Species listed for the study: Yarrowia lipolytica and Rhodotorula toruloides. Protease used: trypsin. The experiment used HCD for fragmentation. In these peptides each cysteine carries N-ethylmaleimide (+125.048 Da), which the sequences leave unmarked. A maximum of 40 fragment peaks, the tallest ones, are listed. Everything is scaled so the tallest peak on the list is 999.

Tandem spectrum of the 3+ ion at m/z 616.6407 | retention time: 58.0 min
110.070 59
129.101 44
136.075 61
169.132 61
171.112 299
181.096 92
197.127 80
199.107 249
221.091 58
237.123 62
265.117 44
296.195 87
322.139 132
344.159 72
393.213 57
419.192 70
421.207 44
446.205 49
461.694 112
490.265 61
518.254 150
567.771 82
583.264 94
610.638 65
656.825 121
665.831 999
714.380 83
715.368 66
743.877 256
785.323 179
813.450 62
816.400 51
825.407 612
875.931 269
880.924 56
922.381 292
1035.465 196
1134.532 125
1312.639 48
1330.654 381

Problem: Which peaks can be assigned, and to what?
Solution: 446.21 [y3], 583.26 [y4], 785.32 [y6], 922.38 [y7], 461.69 [y7(2+)], 1035.47 [y8], 1134.53 [y9], 567.77 [y9(2+)], 1330.65 [y11], 665.83 [y11(2+)], 715.37 [y12(2+)], 743.88 [y13(2+)], 825.41 [y14(2+)], 875.93 [y15(2+)], 199.11 [b2], 419.19 [b4], 518.25 [b5], 714.38 [b7], 813.45 [b8], 129.10 [y1-18], 1312.64 [y11-18], 656.83 [y11-18(2+)], 816.40 [y14-18(2+)], 181.10 [b2-18], 344.16 [b3-18], 171.11 [a2], 490.27 [a5], 610.64 [precursor-18(3+)], 169.13 [internal VP-28], 197.13 [internal VP], 221.09 [internal YG], 237.12 [internal TY-28], 265.12 [internal TY], 296.20 [internal VPV], 322.14 [internal TYG], 421.21 [internal TYGV], 110.07 [imm(H)], 136.08 [imm(Y)]

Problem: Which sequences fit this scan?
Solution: PTYGVPVVLHSDHCAK (99%)

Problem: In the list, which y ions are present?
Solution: y3, y4, y6, y7, y8, y9, y11, y12, y13, y14 and y15.

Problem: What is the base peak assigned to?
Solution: The peak at m/z 665.831 is y11(2+): the last 11 residues (PVVLHSDHCAK), charge 2+.